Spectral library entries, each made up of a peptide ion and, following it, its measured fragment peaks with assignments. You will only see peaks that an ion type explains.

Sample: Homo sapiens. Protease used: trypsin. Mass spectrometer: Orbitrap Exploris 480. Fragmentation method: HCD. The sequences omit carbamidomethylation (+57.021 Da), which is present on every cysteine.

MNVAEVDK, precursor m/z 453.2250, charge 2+
129.1026;0.891 <y(1)-H2O>
147.1128;0.362 <y(1)>
246.0902;0.783 <b(2)>
262.1397;0.724 <y(2)>
361.2048;0.573 <y(3)>
490.2503;0.430 <y(4)>
561.2861;1.000 <y(5)>
660.3546;0.602 <y(6)>
757.3759;0.271 <y(7)-NH3>
774.3906;0.669 <y(7)>
Estimated confidence: confident